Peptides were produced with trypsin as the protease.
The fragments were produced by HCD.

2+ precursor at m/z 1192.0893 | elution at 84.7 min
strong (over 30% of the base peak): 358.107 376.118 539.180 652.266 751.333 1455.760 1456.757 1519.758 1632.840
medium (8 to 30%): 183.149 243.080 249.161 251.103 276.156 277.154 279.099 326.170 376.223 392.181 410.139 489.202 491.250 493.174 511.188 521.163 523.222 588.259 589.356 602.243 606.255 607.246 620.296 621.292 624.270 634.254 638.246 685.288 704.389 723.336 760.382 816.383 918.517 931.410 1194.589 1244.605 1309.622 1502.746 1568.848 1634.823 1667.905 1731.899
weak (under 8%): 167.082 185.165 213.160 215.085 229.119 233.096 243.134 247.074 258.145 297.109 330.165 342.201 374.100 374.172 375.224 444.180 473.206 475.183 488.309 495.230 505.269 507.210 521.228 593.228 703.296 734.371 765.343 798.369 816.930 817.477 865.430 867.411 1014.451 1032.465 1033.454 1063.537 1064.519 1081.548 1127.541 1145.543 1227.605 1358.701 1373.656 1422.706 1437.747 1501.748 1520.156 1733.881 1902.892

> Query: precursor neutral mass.
2382.164 Da, calculated as (m/z − 1.00728) × 2.

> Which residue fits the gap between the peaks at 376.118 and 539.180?
gap=163.062; residue=tyrosine (Y); residue mass=163.063

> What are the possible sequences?
EMDYIVLPIDM[+15.9949]ETIDTLVEK - high

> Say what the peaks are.
185.165 -> IV-CO internal, 213.160 -> IV internal, 229.119 -> ID internal, 233.096 -> a2, 243.080 -> b2-H2O, 247.074 -> MD internal, 249.161 -> YI-CO internal, 251.103 -> DY-CO internal, 258.145 -> y2-H2O, 276.156 -> y2, 277.154 -> YI internal, 279.099 -> DY internal, 326.170 -> PID internal, 330.165 -> TID internal, 342.201 -> LVE internal, 358.107 -> b3-H2O, 375.224 -> y3, 376.118 -> b3, 376.223 -> YIV internal, 392.181 -> DYI internal, 410.139 -> MDY internal, 473.206 -> PIDM[+15.9949] internal, 488.309 -> y4, 491.250 -> DYIV internal, 511.188 -> a4, 523.222 -> MDYI internal, 539.180 -> b4, 589.356 -> y5, 624.270 -> a5, 634.254 -> b5-H2O, 652.266 -> b5, 703.296 -> PIDM[+15.9949]ET internal, 704.389 -> y6, 723.336 -> a6, 751.333 -> b6, 760.382 -> y13^2, 816.930 -> y14^2, 918.517 -> y8, 1194.589 -> y10, 1309.622 -> y11, 1358.701 -> y12-CH4SO, 1422.706 -> y12, 1455.760 -> y13-CH4SO, 1456.757 -> y13-CH4SO+i, 1501.748 -> y13-H2O, 1502.746 -> y13-H2O+i, 1519.758 -> y13, 1568.848 -> y14-CH4SO, 1632.840 -> y14, 1667.905 -> y15-CH4SO, 1731.899 -> y15

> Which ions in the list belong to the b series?
b3, b4, b5 and b6.

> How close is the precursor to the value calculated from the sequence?
From the calculated m/z, 1192.0866, an error of +2.3 ppm follows.

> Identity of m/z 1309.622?
The peak at m/z 1309.622 is y11: the last 11 residues (DMETIDTLVEK), charge 1+.